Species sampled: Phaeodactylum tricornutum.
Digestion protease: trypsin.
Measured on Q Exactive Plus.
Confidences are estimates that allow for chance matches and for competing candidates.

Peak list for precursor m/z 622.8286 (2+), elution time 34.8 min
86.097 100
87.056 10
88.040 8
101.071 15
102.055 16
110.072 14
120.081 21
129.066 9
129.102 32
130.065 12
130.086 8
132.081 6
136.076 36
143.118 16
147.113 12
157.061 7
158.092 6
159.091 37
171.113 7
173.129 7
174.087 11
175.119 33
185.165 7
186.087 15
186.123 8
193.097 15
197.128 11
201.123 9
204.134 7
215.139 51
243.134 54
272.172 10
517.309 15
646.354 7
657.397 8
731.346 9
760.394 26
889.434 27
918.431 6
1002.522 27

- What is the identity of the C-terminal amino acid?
  R, arginine.

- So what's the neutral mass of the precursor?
  The neutral mass is 1243.643 Da, from (m/z − 1.00728) × 2.

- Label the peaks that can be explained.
  y(1) +R: 175.119
y(4) +TLQ: 517.309
y(5) +E: 646.354
y(6) +N: 760.394
y(7) +E: 889.434
y(8) +I: 1002.522
b(2) +LE: 243.134
y(1)-NH3: 158.092
a(2): 215.139
imm(L/I): 86.097
imm(N): 87.056
imm(Q): 101.071
imm(E): 102.055

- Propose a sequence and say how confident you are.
  LEIENETLQR
Confidence in the match: high, 99%
Runners-up: none

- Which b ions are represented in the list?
  b2.

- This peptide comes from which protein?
  Calponin-homology (CH) domain-containing protein (PHATRDRAFT_45285, B7FX51), residues 436 to 445.

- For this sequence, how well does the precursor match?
  We calculate m/z 622.8277, so the error is +1.5 ppm.